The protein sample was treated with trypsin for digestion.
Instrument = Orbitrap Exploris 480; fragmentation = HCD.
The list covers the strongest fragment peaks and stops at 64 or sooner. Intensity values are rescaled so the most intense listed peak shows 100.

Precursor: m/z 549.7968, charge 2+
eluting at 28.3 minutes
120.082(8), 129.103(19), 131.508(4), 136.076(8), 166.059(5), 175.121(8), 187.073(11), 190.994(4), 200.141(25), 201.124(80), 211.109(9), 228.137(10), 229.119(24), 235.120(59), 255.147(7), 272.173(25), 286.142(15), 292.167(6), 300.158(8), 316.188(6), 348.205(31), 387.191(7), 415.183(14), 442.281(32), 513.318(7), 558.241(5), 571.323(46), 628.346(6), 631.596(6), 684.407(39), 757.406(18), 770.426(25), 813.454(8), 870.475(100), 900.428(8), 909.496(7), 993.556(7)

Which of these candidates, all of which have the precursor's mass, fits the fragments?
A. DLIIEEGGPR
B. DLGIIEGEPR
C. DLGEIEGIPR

Candidate C, DLGEIEGIPR. Per candidate, the matched b and y ions number 4 for A, 6 for B and 10 for C.

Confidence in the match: high
Assigned peaks: 175.121 (y1) | 187.073 (GE internal) | 201.124 (a2) | 211.109 (b2-H2O) | 229.119 (b2) | 255.147 (y2-NH3) | 272.173 (y2) | 286.142 (b3) | 300.158 (LGE internal) | 387.191 (a4) | 415.183 (b4) | 442.281 (y4) | 571.323 (y5) | 684.407 (y6) | 813.454 (y7) | 870.475 (y8)